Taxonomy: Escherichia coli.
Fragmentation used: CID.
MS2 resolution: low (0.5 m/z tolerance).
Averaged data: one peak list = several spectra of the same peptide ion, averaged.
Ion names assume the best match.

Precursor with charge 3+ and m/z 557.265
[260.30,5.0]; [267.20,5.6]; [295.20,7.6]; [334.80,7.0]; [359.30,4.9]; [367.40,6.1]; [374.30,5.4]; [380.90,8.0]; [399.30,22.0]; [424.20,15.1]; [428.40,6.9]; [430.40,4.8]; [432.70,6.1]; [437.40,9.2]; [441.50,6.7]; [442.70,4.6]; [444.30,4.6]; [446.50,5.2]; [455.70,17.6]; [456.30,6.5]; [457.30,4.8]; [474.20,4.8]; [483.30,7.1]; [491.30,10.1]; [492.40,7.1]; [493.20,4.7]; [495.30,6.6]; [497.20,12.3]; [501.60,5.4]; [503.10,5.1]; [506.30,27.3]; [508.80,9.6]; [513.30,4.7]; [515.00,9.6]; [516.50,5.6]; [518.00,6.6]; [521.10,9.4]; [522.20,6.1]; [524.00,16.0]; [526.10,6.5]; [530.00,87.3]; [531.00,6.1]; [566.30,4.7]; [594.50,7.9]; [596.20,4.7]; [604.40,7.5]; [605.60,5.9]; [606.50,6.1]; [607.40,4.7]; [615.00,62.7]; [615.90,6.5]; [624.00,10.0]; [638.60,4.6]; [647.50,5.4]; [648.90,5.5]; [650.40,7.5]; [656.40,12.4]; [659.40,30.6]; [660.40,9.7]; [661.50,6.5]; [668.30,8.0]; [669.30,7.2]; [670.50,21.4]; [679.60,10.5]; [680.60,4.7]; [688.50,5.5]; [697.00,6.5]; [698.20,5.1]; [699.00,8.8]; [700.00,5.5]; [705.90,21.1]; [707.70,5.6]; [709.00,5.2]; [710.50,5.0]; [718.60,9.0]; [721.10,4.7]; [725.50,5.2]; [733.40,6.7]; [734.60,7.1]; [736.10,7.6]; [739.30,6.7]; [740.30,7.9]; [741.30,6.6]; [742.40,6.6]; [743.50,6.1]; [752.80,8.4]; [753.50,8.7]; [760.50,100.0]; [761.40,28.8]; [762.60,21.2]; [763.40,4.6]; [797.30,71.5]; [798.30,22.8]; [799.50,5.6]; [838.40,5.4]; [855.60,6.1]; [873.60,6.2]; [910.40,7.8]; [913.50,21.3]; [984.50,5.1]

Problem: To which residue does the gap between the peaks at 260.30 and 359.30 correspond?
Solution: gap=99.00; residue=valine (V); residue mass=99.07

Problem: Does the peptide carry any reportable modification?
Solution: Affirmative: oxidation on M1 and oxidation on M5.

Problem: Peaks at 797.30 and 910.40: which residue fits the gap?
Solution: The match is leucine or isoleucine (L/I): gap 113.10, residue mass 113.08.

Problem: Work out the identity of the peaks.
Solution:
ion	m/z
y2	260.30
y3	359.30
y4	430.40
y6	659.40
y7	760.50
y7++	380.90
y8	873.60
y8++	437.40
y11++	624.00
b2	295.20
b3	424.20
b4	521.10
b5	668.30
b6	797.30
b6++	399.30
b7	910.40
b7++	455.70
b8++	506.30
b11++	656.40
b12++	705.90
y11-H2O++	615.00
y12-H2O++	679.60
b8-H2O++	497.20
y6 M+1	660.40
y7 M+1	761.40
b6 M+1	798.30

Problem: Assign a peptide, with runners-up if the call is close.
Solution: M(+15.99)FEPM(+15.99)ELTNDAVIK
Reliability: secure, 99%
Runners-up: n/a

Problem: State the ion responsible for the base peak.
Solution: What appears at m/z 760.50 is y7, namely the last 7 residues (TNDAVIK), charge 1+.

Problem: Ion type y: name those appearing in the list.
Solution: y2, y3, y4, y6, y7, y8 and y11.

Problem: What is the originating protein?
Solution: Cell division protein FtsZ (ftsZ, P0A9A6), residues 1 to 14.

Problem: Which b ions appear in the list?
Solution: b2, b3, b4, b5, b6, b7, b8, b11 and b12.